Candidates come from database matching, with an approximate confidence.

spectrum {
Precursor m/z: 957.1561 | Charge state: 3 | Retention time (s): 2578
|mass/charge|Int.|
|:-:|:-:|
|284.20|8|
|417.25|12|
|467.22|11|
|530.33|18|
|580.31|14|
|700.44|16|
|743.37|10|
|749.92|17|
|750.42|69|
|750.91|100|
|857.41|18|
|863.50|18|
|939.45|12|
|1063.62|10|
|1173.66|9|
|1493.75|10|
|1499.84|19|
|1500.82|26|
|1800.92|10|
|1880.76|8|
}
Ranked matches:
1) HSEIIYNVLGSYNDSNSLYGILLER, 90%
Theoretical neutral mass: 2868.4294 Da | Matched intensity: 36% | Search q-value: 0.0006 | Specificity: one end was not made by the enzyme
Fragment annotation:
  417.25 y3
  467.22 b4
  530.33 y4
  580.31 b5
  700.44 y6
  743.37 b6
  857.41 b7
  863.50 y7
  939.45 b8-NH3
  1063.62 y9
  1493.75 y13

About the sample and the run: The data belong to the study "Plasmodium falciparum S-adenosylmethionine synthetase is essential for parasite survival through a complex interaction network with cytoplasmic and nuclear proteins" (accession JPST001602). The sample: organism: Plasmodium falciparum; strain: NF54; extract: streptavidin pull-down of biotinylated proteins; method: nanoLC-MS/MS Orbitrap Exploris 480 DDA positive mode. Protease for the digest: trypsin. MS/MS fragmentation: HCD.